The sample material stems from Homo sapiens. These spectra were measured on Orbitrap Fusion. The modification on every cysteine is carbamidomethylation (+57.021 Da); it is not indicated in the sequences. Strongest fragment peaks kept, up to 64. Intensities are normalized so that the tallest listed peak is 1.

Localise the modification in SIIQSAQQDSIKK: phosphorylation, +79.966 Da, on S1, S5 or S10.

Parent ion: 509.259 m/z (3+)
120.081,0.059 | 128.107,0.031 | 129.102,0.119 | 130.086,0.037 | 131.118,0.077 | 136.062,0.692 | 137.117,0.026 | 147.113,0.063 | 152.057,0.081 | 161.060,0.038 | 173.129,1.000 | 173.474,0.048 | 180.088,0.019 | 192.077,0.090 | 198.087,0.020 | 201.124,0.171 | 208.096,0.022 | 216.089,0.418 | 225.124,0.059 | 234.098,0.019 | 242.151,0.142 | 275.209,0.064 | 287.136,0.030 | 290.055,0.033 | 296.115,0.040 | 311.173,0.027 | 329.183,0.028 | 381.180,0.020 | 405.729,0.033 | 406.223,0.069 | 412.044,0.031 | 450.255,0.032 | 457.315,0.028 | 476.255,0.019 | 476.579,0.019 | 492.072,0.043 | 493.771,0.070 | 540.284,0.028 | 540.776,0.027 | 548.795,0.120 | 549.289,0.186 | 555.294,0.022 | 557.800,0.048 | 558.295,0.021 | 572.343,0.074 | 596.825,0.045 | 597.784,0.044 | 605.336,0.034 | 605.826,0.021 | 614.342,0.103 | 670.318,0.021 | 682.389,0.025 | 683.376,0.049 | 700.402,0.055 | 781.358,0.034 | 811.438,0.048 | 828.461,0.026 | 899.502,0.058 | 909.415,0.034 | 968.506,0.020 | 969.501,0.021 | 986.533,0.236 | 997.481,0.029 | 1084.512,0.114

Localized to S10: SIIQSAQQDS(+79.97)IKK. Take y4 at 555.294, y5 at 670.318 and y8 at 997.481: this evidence fits S10 and not S5. Modification at S10 explains b2 at 201.124, y8 at 997.481 and y9 at 1084.512; modification at S1 does not.

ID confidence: 0.99
Labelled peaks: 147.11 [y1] | 275.21 [y2] | 555.29 [y4] | 670.32 [y5] | 997.48 [y8] | 1084.51 [y9] | 201.12 [b2] | 129.10 [y1-H2O] | 130.09 [y1-NH3] | 457.32 [y4-H3PO4] | 572.34 [y5-H3PO4] | 700.40 [y6-H3PO4] | 781.36 [y6-NH3] | 828.46 [y7-H3PO4] | 909.42 [y7-NH3] | 899.50 [y8-H3PO4] | 450.26 [y8-H3PO4++] | 986.53 [y9-H3PO4] | 493.77 [y9-H3PO4++] | 557.80 [y10-H3PO4++] | 597.78 [y10-H2O++] | 614.34 [y11-H3PO4++] | 173.13 [a2] | 242.15 [internal-IQ] | 287.14 [internal-QSA] | 311.17 [internal-IQS-H2O] | 329.18 [internal-IQS] | 558.30 [y10-H3PO4++ iso1]